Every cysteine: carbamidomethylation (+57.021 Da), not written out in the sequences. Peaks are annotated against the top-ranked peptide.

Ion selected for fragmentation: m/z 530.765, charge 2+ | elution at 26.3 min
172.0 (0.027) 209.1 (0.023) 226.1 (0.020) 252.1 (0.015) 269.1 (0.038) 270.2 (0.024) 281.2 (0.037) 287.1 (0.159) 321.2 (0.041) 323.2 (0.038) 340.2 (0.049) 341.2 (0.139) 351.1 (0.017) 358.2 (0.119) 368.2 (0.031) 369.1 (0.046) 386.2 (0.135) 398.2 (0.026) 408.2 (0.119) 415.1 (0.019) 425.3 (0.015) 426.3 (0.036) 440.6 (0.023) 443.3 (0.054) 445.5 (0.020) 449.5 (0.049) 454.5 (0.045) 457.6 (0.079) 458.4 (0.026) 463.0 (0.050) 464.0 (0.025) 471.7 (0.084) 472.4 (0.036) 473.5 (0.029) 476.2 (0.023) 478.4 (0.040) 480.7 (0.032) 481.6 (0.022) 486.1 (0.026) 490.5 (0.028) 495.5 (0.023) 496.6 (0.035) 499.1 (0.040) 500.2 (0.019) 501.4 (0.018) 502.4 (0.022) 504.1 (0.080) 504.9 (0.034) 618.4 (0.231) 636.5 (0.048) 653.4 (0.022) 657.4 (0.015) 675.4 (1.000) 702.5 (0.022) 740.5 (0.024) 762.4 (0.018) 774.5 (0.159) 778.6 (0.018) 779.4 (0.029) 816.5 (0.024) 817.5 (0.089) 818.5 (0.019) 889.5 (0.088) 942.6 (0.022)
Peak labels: 269.1 b3-H2O, 287.1 b3, 321.2 y3, 358.2 a4, 368.2 b4-H2O, 369.1 b4-NH3, 386.2 b4, 408.2 y4, 426.3 b5-NH3, 443.3 b5, 502.4 y10++, 618.4 y6, 653.4 b7, 657.4 y7-H2O, 675.4 y7, 740.5 b8, 774.5 y8, 889.5 y9
Peptide candidates: {"GNDVGPLSSSK": "99%"}
PTMs: none
Molecular formula: C43H73N13O18
Explained intensity: 59%
Bonds covered: 7 of 10
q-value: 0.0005
Protein match: Arf-GAP with SH3 domain, ANK repeat and PH domain-containing protein 1 (Asap1, Q9QWY8)
Location: 873-883
Precursor neutral mass: 1059.515 Da

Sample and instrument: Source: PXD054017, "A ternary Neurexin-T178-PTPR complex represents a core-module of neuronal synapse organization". Species in the dataset: Mus musculus and Rattus norvegicus. The sample was digested using trypsin. Note that fragmentation was by CID. Fragment m/z values are accurate only to about 0.5.